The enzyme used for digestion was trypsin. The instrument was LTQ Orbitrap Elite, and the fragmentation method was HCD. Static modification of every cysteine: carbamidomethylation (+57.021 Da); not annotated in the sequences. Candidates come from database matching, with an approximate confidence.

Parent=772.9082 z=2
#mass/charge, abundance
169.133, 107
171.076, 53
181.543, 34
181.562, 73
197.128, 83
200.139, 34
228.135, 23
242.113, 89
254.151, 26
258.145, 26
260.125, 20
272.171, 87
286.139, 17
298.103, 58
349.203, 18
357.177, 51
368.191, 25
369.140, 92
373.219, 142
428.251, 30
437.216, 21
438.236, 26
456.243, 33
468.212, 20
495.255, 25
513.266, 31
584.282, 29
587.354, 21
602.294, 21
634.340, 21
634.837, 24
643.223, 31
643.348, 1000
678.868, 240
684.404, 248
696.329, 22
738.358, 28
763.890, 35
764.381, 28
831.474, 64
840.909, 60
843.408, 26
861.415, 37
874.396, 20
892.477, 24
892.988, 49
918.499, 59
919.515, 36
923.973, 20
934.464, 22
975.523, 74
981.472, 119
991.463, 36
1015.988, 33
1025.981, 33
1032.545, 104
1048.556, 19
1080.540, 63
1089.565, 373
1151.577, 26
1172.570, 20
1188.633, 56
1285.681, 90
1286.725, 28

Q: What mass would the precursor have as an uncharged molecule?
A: Subtract 1.00728 from the m/z and multiply the result by 2: 1543.802 Da.

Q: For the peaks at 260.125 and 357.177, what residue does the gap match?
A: Here the gap is 97.052, a match for proline (P) with its residue mass of 97.053.

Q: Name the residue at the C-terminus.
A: The residue is arginine (R).

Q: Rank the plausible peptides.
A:
  STAPVGGGSFPTITPR [99%]

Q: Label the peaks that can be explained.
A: 169.133 -> internal PV-28 | 171.076 -> b2-18 | 197.128 -> internal PV | 242.113 -> b3-18 | 254.151 -> internal PVG | 260.125 -> b3 | 272.171 -> y2 | 357.177 -> b4 | 368.191 -> internal PVGGG | 373.219 -> y3 | 428.251 -> a5 | 438.236 -> b5-18 | 456.243 -> b5 | 495.255 -> b6-18 | 513.266 -> b6 | 587.354 -> y5 | 634.340 -> y13-18(2+) | 634.837 -> y13-17(2+) | 643.348 -> y13(2+) | 678.868 -> y14(2+) | 684.404 -> y6 | 696.329 -> b9-18 | 763.890 -> parent-18(2+) | 764.381 -> parent-17(2+) | 831.474 -> y7 | 843.408 -> b10-18 | 861.415 -> b10 | 918.499 -> y8 | 975.523 -> y9 | 1032.545 -> y10 | 1089.565 -> y11 | 1188.633 -> y12 | 1285.681 -> y13

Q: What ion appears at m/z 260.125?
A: That's b3 at m/z 260.125, in other words the first 3 residues (STA), charge 1+.

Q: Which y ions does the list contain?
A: y2, y3, y5, y6, y7, y8, y9, y10, y11, y12, y13 and y14.

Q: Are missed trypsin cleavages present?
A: It has none.

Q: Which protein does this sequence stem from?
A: Protein disulfide-isomerase A6 (Pdia6, Q922R8), residues 394 to 409.